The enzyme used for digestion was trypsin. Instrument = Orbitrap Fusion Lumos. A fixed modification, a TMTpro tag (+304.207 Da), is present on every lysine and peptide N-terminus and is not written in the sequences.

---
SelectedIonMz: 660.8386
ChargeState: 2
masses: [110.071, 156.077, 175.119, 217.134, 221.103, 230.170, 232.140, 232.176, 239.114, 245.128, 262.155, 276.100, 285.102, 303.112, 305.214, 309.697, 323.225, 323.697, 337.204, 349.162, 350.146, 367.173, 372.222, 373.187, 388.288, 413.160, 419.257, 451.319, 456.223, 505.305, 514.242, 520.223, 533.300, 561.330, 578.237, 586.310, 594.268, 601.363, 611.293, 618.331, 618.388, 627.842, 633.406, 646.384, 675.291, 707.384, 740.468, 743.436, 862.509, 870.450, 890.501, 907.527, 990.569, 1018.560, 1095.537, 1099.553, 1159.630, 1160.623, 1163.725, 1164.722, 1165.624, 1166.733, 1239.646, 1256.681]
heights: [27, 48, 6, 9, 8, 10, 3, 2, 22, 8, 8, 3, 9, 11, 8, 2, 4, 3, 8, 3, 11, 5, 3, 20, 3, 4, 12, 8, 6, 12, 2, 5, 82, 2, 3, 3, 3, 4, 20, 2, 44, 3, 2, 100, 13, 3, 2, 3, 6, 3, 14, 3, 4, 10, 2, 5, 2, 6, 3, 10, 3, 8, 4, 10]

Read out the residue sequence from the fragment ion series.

A neutral mass of 1319.663 Da follows from the precursor at m/z 660.8386 with charge 2+.

y series, read from the C-terminus, starting from water plus a proton (19.018):
y1 156.077: +137.059 = H
y2 303.112: +147.035 = M(+15.99)
y4 578.237: +275.125 = a gap that could be F + Q
y5 675.291: +97.054 = P
What remains between the final y ion and the whole peptide (MH+)? 645.38 = a gap, left open

b ions read from the N-terminal end; the starting point is a proton (1.007):
b1 419.257: +418.250 = N with the terminal +304.21
b2 533.300: +114.043 = N
b3 646.384: +113.084 = L/I
b4 743.436: +97.052 = P
b5 890.501: +147.065 = F
b6 1018.560: +128.059 = Q
Mass difference, last b ion to MH+ minus H2O: 284.10 = a gap that could be H + M(+15.99)

Sequence matched: NNIPFQM[Oxidation]H (theoretical mass 1319.662 Da). These steps cannot tell L from I.

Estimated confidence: 99%
Matched peaks: 156.077 [y1 +H], 303.112 [y2 +M[Oxidation]], 578.237 [y4 +FQ], 675.291 [y5 +P], 419.257 [b1 +N], 533.300 [b2 +N], 646.384 [b3 +I], 743.436 [b4 +P], 890.501 [b5 +F], 1018.560 [b6 +Q], 239.114 [y2-64], 285.102 [y2-18], 367.173 [y3-64], 413.160 [y3-18], 514.242 [y4-64], 611.293 [y5-64], 505.305 [a2], 618.388 [a3], 862.509 [a5], 990.569 [a6], 217.134 [internal-PF-28], 245.128 [internal-PF], 276.100 [internal-QM[Oxidation]], 373.187 [internal-PFQ], 520.223 [internal-PFQM[Oxidation]], 110.071 [imm H], 305.214 [intact tag]